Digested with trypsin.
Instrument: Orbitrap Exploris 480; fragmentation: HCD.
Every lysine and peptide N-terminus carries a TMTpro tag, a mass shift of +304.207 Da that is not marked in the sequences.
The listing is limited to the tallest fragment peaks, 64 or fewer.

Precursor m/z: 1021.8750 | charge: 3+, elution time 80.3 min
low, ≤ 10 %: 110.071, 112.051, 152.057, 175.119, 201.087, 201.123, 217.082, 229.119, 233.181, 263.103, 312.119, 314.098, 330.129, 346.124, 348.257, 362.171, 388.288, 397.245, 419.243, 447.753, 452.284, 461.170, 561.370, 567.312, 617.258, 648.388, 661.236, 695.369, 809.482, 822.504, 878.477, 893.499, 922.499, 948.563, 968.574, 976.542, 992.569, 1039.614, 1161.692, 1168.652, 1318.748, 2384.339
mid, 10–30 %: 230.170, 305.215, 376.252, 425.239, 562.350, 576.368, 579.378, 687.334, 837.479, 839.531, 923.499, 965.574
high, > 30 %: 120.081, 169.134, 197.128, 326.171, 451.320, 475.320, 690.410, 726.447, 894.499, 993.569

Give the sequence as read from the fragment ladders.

The precursor ion at m/z 1021.8750 carries charge 3+, so its neutral mass is 3062.603 Da.

y series | from C-terminus | start H2O + H+ (19.018):
y1 451.320: +432.302 = K(+304.21)
y2 579.378: +128.058 = Q
y3 726.447: +147.069 = F
y4 839.531: +113.084 = L/I
y5 968.574: +129.043 = E
y6 1039.614: +71.040 = A
y7 1168.652: +129.038 = E
Subtract the last y ion from the whole peptide (MH+): 1894.96 = an open gap

Reading the b ions from the N-terminus, with a proton (1.007) as the start:
b1 376.252: +375.245 = A with the terminal +304.21
b2 475.320: +99.068 = V
b3 576.368: +101.048 = T
b4 690.410: +114.042 = N
b5 837.479: +147.069 = F
b6 894.499: +57.020 = G
b7 993.569: +99.070 = V

The complement of y 1168.652 lies 902.40 from b 993.569: an open gap

Reading, N- to C-terminus: AVTNFGV[902.40 Da]EAELFQK (unresolved stretches are given as masses). L is written for L/I.

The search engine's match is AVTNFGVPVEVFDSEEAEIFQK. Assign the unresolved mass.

The gap of 902.40 is PVEVFDSE, calculated 902.402.
The peptide's calculated mass is 3062.610 Da.

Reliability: very strong, 99%
Peak labels: 451.320 y1, 579.378 y2, 726.447 y3, 839.531 y4, 968.574 y5, 1039.614 y6, 1168.652 y7, 376.252 b1, 475.320 b2, 576.368 b3, 690.410 b4, 837.479 b5, 894.499 b6, 993.569 b7, 561.370 y2-H2O, 562.350 y2-NH3, 822.504 y4-NH3, 976.542 b7-NH3, 348.257 a1, 809.482 a5, 965.574 a7, 169.134 internal VP-CO, 197.128 internal VP, 201.087 internal EA, 201.123 internal VT, 217.082 internal SE, 229.119 internal VE, 263.103 internal FD, 312.119 internal EEA-H2O, 326.171 internal PVE, 330.129 internal EEA, 346.124 internal SEE, 362.171 internal VFD, 425.239 internal VPVE, 687.334 internal PVEVFD, 120.081 immonium F, 305.215 whole tag